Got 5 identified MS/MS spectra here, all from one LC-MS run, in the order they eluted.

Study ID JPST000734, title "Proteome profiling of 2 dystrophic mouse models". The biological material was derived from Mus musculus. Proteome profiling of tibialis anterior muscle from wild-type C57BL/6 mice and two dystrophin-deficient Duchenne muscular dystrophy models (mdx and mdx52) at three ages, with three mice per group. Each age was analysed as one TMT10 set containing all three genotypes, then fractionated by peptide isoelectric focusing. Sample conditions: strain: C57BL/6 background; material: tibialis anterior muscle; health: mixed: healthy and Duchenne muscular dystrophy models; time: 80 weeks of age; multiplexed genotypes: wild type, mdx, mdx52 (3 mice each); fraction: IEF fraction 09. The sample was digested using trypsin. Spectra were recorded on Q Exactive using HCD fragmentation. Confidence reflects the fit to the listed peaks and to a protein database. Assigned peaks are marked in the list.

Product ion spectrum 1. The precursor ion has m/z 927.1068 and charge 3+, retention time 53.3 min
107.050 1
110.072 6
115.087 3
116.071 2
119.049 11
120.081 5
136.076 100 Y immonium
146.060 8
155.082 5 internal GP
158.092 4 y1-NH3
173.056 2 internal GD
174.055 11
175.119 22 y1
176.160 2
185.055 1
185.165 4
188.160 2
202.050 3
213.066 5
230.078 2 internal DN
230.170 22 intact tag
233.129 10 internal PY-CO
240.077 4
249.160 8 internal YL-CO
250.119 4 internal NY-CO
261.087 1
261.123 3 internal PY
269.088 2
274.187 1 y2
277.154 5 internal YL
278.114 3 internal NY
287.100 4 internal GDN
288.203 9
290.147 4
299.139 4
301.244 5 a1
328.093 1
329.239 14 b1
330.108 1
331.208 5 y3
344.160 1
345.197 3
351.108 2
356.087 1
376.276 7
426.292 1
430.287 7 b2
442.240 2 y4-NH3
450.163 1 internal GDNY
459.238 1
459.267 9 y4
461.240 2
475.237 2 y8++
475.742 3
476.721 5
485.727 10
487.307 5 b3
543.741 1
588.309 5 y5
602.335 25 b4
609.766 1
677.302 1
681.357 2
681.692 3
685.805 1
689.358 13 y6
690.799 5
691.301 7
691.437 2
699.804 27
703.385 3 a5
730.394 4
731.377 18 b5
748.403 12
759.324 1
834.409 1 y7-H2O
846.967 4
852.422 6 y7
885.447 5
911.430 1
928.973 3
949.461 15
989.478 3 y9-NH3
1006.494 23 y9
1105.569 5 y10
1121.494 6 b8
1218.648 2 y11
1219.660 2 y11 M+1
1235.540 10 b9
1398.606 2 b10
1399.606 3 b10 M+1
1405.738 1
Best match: (+229.16)-VTGDEW(+31.99)GDNYYLVGPYTEQGVR
Certainty: good
Matched intensity: 62% | Source protein: Glycogen [starch] synthase, muscle (Gys1, Q9Z1E4) | Species: Mus musculus | Measured neutral mass: 2778.299 Da

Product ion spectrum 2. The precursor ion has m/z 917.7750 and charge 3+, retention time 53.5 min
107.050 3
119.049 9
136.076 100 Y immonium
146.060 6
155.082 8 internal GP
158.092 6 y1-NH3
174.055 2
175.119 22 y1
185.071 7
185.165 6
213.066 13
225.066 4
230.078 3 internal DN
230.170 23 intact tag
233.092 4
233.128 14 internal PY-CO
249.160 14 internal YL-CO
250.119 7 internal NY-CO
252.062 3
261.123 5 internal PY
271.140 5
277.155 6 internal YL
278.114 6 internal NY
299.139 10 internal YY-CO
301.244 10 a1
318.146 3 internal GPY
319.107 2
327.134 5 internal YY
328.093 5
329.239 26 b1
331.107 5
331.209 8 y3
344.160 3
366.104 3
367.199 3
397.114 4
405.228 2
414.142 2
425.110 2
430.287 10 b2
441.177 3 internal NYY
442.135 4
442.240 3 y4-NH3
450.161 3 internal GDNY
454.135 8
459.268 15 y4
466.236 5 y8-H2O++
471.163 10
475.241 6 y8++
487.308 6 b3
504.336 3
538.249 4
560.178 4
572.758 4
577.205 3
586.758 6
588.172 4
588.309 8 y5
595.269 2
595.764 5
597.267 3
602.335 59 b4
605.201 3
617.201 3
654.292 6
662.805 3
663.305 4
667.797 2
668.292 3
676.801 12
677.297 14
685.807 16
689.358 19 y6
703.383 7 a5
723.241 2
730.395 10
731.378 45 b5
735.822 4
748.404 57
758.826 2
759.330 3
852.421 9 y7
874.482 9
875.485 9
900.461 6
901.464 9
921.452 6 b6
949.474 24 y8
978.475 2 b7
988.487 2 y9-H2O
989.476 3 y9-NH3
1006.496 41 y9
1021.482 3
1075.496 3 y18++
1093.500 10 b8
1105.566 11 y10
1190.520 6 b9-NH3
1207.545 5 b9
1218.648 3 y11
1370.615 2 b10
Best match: (+229.16)-VTGDEW(+3.99)GDNYYLVGPYTEQGVR
Certainty: good
Matched intensity: 64% | Source protein: Glycogen [starch] synthase, muscle (Gys1, Q9Z1E4) | Species: Mus musculus | Measured neutral mass: 2750.303 Da

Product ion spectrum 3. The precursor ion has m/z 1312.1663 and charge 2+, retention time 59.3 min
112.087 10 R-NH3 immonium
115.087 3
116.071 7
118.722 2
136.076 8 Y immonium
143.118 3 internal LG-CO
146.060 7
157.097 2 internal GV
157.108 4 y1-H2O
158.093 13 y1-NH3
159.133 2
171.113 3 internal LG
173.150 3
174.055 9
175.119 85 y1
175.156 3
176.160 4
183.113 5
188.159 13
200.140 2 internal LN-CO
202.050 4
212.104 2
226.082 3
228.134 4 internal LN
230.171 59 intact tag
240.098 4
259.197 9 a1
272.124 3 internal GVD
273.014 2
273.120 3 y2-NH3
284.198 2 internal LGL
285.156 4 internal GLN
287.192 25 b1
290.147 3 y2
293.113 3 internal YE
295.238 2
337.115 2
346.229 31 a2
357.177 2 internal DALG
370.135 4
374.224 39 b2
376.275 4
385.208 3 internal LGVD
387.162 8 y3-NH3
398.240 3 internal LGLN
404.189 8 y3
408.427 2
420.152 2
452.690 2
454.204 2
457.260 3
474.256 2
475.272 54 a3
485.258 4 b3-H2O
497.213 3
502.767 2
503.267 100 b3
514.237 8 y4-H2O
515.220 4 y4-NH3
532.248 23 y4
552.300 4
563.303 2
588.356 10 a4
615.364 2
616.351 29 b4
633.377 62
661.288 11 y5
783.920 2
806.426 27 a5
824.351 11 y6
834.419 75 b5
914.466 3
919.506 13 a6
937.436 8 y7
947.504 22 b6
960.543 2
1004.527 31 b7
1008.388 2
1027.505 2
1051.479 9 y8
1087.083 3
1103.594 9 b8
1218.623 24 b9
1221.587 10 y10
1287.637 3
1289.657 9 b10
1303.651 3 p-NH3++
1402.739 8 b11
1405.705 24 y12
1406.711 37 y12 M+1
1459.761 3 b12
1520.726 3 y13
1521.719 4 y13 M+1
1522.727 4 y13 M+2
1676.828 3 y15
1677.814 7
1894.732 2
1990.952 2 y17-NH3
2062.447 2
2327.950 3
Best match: (+229.16)-GSELW(+31.99)LGVDALGLNIYEQNDR
Certainty: good
Matched intensity: 82% | Source protein: Moesin (Msn, P26041) | Species: Mus musculus | Measured neutral mass: 2622.318 Da

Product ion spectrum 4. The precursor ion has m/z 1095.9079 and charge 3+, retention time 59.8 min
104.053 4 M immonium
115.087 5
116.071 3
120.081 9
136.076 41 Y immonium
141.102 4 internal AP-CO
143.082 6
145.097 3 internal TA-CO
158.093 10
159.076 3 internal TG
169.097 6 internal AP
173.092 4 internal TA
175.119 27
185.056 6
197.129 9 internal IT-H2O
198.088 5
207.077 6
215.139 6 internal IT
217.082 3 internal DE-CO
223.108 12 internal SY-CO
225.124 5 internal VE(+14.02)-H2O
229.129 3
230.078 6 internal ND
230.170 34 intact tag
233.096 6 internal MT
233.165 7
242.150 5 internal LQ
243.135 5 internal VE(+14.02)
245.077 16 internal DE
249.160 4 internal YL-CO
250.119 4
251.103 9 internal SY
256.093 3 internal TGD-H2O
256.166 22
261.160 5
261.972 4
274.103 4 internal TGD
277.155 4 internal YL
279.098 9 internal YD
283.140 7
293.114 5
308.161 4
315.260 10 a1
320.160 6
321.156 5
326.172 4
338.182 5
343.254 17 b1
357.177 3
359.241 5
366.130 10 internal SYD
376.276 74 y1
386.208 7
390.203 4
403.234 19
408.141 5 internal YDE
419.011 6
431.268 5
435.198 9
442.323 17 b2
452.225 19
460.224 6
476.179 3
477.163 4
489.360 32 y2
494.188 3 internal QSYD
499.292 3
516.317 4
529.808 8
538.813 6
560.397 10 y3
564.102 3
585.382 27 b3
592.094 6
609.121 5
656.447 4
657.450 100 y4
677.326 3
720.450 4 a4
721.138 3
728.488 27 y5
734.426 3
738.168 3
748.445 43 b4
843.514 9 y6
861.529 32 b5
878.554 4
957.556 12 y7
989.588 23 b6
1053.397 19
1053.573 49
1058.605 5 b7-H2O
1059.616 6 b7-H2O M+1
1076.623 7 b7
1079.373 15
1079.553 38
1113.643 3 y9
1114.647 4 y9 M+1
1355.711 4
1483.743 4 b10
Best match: (+229.16)-IVE(+14.02)YLQSYDEITAMTGDGVNDAPALK(+229.16)
Certainty: good
Matched intensity: 62% | Source protein: Sarcoplasmic/endoplasmic reticulum calcium ATPase 1 (Atp2a1, Q8R429) | Species: Mus musculus | Measured neutral mass: 3284.702 Da

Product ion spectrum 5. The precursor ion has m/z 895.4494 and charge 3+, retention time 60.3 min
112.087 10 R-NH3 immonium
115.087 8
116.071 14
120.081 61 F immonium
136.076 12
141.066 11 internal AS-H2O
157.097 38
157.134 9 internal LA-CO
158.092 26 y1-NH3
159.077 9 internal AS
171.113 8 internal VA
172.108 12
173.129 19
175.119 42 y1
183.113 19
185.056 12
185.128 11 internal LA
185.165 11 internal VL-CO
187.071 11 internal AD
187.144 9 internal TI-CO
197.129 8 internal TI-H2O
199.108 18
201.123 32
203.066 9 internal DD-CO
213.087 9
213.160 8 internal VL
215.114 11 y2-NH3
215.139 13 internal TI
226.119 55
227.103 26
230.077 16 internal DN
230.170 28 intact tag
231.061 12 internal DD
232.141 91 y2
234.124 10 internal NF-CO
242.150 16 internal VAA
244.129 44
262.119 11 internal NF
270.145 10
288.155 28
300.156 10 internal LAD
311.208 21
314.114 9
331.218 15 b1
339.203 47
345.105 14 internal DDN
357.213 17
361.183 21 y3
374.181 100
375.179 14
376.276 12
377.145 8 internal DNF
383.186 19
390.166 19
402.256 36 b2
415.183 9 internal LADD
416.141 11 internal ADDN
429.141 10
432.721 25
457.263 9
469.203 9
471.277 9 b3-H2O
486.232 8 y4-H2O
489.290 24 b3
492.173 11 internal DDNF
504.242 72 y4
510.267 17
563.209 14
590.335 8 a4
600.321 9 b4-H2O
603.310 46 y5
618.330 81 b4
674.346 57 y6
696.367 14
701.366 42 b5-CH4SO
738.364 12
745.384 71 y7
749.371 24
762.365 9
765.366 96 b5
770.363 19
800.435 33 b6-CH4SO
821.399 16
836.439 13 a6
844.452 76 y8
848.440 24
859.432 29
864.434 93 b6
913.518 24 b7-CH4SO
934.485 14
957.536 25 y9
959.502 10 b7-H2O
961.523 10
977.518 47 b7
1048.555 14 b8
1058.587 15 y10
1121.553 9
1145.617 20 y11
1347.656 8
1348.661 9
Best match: (+229.16)-TASEM(+15.99)VLADDNFSTIVAAVE(+14.02)EGR
Certainty: good
Matched intensity: 62% | Measured neutral mass: 2683.326 Da